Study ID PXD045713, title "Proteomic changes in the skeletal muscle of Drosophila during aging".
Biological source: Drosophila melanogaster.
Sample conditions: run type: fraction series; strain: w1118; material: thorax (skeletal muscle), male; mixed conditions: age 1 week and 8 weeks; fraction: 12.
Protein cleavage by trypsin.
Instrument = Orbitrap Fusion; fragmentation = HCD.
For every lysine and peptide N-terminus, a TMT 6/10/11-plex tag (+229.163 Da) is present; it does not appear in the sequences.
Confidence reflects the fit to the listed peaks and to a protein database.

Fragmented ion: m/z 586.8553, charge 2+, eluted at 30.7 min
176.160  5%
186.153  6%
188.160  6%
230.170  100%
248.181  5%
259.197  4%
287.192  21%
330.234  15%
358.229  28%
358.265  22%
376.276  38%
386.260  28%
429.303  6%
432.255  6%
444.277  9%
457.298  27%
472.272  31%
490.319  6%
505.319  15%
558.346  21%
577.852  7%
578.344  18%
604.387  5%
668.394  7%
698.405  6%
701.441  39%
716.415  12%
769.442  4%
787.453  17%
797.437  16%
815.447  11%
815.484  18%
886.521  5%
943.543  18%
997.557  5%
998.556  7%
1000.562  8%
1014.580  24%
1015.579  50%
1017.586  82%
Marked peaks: 376.276: y1 +K | 490.319: y2 +N | 716.415: y4 +EP | 787.453: y5 +A | 886.521: y6 +V | 287.192: b1 +G | 386.260: b2 +V | 457.298: b3 +A | 797.437: b6 +EPN | 698.405: y4-H2O | 769.442: y5-H2O | 259.197: a1 | 358.265: a2 | 429.303: a3 | 577.852: p-H2O++ | 578.344: p-NH3++ | 230.170: intact tag
Peptide: GVAEPNK
Est. probability: 0.95
PTMs: only the fixed ones
Chemical formula: C46[13C]8H91N11[15N]2O15
Monoisotopic mass: 1171.6967 Da
Explained intensity: 45%
Bond coverage: 5 of 6
From protein: Isoform F of Papilin (Ppn, Q868Z9-2)
Location: 2249-2255
Species: Drosophila melanogaster
Precursor neutral mass: 1171.696 Da
Residues whose order the peaks leave open: E4-P5